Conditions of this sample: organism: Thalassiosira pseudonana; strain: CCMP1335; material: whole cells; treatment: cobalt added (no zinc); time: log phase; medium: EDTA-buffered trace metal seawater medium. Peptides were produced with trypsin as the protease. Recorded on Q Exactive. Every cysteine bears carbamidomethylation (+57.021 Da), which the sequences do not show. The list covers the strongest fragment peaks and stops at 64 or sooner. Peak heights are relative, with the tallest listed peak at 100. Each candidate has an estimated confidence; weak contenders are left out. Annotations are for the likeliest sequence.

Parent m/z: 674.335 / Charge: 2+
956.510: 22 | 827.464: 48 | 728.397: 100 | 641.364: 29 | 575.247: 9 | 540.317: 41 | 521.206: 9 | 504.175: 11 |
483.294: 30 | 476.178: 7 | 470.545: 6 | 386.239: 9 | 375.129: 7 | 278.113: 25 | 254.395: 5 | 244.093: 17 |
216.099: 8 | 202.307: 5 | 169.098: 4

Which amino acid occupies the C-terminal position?
Lysine, written K.

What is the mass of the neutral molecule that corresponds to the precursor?
Mass (neutral) 1346.655 Da, computed as (m/z − 1.00728) × 2.

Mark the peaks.
* 169.098 = internal PA
* 216.099 = internal NE-CO
* 244.093 = internal NE
* 278.113 = b3
* 375.129 = b4-NH3
* 386.239 = y4
* 483.294 = y5
* 504.175 = b5-NH3
* 521.206 = b5
* 540.317 = y6
* 641.364 = y7
* 728.397 = y8
* 827.464 = y9
* 956.510 = y10

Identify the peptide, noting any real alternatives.
GGYNEVSTGPPAAK
Confidence: 0.90